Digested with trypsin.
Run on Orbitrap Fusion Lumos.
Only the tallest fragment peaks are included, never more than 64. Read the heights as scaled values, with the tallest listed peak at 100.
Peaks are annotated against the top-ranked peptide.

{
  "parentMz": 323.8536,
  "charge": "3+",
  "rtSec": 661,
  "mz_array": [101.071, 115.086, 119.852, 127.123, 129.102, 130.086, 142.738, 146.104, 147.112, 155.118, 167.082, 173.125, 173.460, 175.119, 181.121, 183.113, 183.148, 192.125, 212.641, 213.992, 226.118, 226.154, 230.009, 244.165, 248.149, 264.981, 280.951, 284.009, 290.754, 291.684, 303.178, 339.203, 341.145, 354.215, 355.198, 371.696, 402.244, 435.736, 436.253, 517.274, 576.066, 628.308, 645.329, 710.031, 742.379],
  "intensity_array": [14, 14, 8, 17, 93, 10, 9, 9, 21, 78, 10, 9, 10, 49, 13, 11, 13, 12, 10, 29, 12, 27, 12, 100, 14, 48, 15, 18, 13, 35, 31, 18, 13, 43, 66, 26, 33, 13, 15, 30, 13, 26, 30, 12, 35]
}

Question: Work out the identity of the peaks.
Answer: 175.12: y1+; 303.18: y2+; 402.24: y3+; 517.27: y4+; 645.33: y5+; 742.38: y6+; 371.70: y6++; 435.74: y7++; 628.31: y5-NH3+; 436.25: b4-NH3+; 341.15: int PQD; 354.22: int KPQ; 101.07: immonium Q

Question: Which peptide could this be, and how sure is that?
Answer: VKPQDVQR (confidence 0.99)

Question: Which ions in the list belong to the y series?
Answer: y1, y2, y3, y4, y5, y6 and y7.

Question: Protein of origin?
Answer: Large ribosomal subunit protein bL25 (rplY, Q9KRK0), residues 70 to 77.

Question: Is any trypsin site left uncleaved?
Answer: None present.

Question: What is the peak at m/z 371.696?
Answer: The m/z 371.696 peak is y6++, meaning the last 6 residues (PQDVQR), charge 2+.